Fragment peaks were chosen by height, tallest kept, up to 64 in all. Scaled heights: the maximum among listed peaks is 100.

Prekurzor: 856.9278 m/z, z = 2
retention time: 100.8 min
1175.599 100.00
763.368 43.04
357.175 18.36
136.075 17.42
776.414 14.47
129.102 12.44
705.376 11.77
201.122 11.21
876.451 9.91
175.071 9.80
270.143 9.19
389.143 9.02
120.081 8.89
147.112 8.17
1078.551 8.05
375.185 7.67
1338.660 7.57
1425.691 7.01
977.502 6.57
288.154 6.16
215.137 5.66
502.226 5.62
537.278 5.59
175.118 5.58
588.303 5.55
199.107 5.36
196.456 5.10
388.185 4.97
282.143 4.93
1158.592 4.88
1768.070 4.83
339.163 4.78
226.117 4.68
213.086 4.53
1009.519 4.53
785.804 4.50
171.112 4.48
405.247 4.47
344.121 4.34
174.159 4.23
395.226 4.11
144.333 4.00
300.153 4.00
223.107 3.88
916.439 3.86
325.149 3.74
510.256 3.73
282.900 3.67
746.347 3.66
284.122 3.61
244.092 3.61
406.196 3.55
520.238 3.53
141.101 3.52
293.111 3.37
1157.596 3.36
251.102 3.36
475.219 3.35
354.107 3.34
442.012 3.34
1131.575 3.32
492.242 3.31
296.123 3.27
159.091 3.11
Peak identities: 175.118: y1 +R; 537.278: y4 +TFN; 763.368: y6 +PE; 876.451: y7 +L; 977.502: y8 +T; 1078.551: y9 +T; 1175.599: y10 +P; 588.303: y10++; 1338.660: y11 +Y; 1425.691: y12 +S; 175.071: b2 +SS; 288.154: b3 +L; 375.185: b4 +S; 746.347: y6-NH3; 1157.596: y10-H2O; 270.143: b3-H2O; 357.175: b4-H2O; 520.238: b5-H2O; 171.112: int(PT-CO); 199.107: int(PT); 201.122: int(SL); 215.137: int(TL); 223.107: int(SY-CO); 251.102: int(SY); 282.143: int(PTT-H2O); 300.153: int(PTT); 475.219: int(PETF); 120.081: imm F; 136.075: imm Y
Peptide: SSLSYPTTLPETFNR
Confidence: 0.99
Other contenders: none
Modifications: none | Monoisotopic mass: 1711.8417 Da | Residues the ladder does not order: P10-E11, T12-N14

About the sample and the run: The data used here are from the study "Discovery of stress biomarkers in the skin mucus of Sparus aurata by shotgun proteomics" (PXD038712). This one is from Sparus aurata. Conditions of this sample: material: skin mucus; treatment: hypoxia. Proteins were cut into peptides with trypsin. Acquired on Q Exactive.